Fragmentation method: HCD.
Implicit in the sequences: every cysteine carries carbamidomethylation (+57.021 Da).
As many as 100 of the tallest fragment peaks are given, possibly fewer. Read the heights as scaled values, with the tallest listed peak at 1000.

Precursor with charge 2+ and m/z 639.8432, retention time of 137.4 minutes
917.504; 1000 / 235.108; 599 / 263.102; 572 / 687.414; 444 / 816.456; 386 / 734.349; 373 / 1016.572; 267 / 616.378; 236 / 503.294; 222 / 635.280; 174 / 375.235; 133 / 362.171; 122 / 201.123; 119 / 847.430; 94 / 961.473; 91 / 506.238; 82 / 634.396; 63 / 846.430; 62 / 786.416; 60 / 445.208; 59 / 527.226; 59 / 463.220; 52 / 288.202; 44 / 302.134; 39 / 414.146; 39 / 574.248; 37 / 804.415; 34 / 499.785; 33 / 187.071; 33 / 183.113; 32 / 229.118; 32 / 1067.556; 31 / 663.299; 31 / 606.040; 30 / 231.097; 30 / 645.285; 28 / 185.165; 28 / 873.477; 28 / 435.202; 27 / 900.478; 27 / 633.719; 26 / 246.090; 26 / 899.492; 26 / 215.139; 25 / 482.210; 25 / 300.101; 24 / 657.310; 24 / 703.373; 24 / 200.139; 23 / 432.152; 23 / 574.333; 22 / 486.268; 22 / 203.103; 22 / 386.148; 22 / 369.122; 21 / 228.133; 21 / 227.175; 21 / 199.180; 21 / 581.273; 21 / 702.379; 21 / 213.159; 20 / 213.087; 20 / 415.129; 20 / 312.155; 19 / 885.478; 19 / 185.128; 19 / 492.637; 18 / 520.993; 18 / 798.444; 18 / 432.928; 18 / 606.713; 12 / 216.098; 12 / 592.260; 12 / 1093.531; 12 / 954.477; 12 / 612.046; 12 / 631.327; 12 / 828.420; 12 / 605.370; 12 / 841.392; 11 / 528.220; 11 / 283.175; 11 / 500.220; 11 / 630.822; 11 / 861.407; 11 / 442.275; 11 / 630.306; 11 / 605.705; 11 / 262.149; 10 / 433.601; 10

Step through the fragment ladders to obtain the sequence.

The neutral mass calculated from the precursor m/z 639.8432 and charge 2+ is 1277.672 Da.

y ladder, starting at 19.018 for water plus a proton, read from the C-terminus:
y2 288.202: +269.184 = a gap that fits L/I + R (order open)
y3 375.235: +87.033 = S
y4 503.294: +128.059 = Q
y5 616.378: +113.084 = L/I
y6 687.414: +71.036 = A
y7 816.456: +129.042 = E
y8 917.504: +101.048 = T
y9 1016.572: +99.068 = V
The gap from the last y ion to the whole peptide (MH+) is 262.11, which corresponds to a gap that fits D + F (order open)

The b ladder begins at 1.007 (a proton) and is read from the N-terminus:
b2 263.102: +262.095 = a gap that fits D + F, or M + M (order open)
b3 362.171: +99.069 = V
b4 463.220: +101.049 = T
b5 592.260: +129.040 = E
b6 663.299: +71.039 = A

So far the sequence reads (262.095 Da)VTEALQS(269.184 Da), with masses in place of the unread parts. L stands for leucine or isoleucine, which have the same mass.

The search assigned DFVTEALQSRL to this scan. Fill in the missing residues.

Gap 262.095 -> DF (262.095)
Gap 269.184 -> RL (269.185)
Calculated mass 1277.662 Da; observed 1277.672 Da.

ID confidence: 99%
Assigned peaks:
- y2+, 288.202
- y3+, 375.235
- y4+, 503.294
- y5+, 616.378
- y6+, 687.414
- y7+, 816.456
- y8+, 917.504
- y9+, 1016.572
- b2+, 263.102
- b3+, 362.171
- b4+, 463.220
- b5+, 592.260
- b6+, 663.299
- y4-NH3+, 486.268
- y7-H2O+, 798.444
- y8-H2O+, 899.492
- y8-NH3+, 900.478
- y9-H2O++, 499.785
- b4-H2O+, 445.208
- b5-H2O+, 574.248
- b6-H2O+, 645.285
- a2+, 235.108
- parent-NH3++, 631.327
- VT-H2O internal, 183.113
- AL internal, 185.128
- VT internal, 201.123
- TE-CO internal, 203.103
- TE-H2O internal, 213.087
- QS internal, 216.098
- TE internal, 231.097
- TEA internal, 302.134